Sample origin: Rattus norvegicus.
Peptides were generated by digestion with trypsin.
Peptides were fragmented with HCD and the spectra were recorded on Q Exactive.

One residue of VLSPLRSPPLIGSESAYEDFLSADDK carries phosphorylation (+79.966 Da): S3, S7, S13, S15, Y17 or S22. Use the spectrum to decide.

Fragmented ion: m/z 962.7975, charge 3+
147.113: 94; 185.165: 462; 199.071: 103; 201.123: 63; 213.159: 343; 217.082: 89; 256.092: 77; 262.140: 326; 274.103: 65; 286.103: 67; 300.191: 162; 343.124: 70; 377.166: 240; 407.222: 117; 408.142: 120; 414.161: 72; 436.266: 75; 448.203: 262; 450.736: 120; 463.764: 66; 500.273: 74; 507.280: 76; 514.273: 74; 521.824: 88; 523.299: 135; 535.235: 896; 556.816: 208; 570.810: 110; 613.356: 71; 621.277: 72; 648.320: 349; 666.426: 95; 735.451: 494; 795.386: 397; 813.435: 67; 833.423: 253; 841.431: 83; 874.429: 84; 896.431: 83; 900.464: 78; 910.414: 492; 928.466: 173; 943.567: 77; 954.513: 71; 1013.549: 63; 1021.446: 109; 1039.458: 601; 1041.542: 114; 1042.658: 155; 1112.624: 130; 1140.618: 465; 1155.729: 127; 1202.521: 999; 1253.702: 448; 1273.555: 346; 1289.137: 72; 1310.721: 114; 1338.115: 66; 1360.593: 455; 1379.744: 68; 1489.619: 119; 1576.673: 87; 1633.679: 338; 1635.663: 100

The site is S7, and the peptide is written VLSPLRS(ph)PPLIGSESAYEDFLSADDK. Take b(3) at 300.191 and b(6) at 666.426: this evidence fits S7 and not S3. Modification at S7 explains b(10) at 1140.618, b(11) at 1253.702 and y(15) at 1633.679; modification at S13 does not. S7 fits b(10) at 1140.618, b(11) at 1253.702 and y(12) at 1360.593; the alternative, S15, fails to.

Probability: 0.95
Matched peaks: 1202.521 is y(10), 535.235 is y(5), 1039.458 is y(9), 735.451 is b(7)-98, 910.414 is y(8), 1140.618 is b(10), 185.165 is a(2), 1360.593 is y(12), 1253.702 is b(11), 795.386 is y(7), 648.320 is y(6), 1273.555 is y(11), 213.159 is b(2), 1633.679 is y(15), 262.140 is y(2), 448.203 is y(4), 833.423 is b(7), 377.166 is y(3), 300.191 is b(3), 1112.624 is a(10), 1155.729 is b(11)-98, 408.142 is int. YED, 1489.619 is y(13), 1310.721 is b(12), 570.810 is b(10)^2+, 1021.446 is y(9)-18, 199.071 is int. SE-18, 666.426 is b(6), 147.113 is y(1), 217.082 is int. SE, 521.824 is b(10)-98^2+, 1576.673 is y(14), 256.092 is int. GSE-18, 514.273 is b(9)^2+, 1379.744 is b(13)-18, 274.103 is int. GSE, 201.123 is int. LS